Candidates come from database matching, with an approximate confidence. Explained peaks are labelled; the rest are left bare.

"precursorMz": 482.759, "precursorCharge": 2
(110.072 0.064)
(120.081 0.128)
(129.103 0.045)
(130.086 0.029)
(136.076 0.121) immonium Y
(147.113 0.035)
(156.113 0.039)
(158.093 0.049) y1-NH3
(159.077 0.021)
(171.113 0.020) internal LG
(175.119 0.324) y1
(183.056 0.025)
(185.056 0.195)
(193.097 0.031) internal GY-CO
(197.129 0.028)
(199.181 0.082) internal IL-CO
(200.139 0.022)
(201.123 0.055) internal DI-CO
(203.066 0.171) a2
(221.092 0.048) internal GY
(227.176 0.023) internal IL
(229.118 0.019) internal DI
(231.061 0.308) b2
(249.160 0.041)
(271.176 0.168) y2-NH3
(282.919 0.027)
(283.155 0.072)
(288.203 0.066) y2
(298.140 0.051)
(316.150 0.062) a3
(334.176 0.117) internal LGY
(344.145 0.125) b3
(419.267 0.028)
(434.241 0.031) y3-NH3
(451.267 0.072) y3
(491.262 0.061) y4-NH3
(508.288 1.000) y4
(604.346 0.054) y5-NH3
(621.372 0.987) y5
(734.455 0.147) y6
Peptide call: DDILGYIR
Conf.: 99%
Alternative assignments: none
Calculated mass: 963.5025 Da | Bonds covered: 6 of 7 | Order taken from the database: none

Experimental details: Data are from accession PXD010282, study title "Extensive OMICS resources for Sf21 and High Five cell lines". Species listed for the study: Spodoptera frugiperda and Trichoplusia ni. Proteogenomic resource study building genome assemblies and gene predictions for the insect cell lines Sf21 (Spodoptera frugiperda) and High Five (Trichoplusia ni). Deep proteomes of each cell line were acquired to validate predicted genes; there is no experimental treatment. Digestion was done with trypsin. The software merged each recognised isotope cluster into one peak at charge 1.